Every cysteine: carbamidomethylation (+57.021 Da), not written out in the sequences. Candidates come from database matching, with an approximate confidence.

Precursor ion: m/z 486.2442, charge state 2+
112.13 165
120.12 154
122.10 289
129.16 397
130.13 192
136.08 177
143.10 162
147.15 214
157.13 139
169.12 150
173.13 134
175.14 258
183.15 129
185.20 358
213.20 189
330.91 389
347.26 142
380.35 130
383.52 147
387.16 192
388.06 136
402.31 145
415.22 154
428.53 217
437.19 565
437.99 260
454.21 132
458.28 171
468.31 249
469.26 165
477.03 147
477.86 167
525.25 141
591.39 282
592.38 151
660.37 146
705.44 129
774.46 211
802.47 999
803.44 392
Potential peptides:
* APT[+79.9663]PPPRR 0.80
* VS[+79.9663]STGLSLK 0.10
Observed mass: 970.474 Da
Fragment assignments for the first candidate: 175.14 y1, 330.91 y2, 428.53 y3, 525.25 y4, 803.44 y6, 169.12 b2, 157.13 y1-H2O, 705.44 y6-H3PO4, 802.47 y7-H3PO4, 437.19 precursor-H3PO4^2

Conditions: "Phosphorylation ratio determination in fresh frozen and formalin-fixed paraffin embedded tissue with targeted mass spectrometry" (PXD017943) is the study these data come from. Organism: Homo sapiens. Sample conditions: material: formalin-fixed paraffin-embedded brain tissue; clinical group: normal brain. The instrument was Orbitrap Fusion Lumos. Fragment m/z values are accurate only to about 0.5.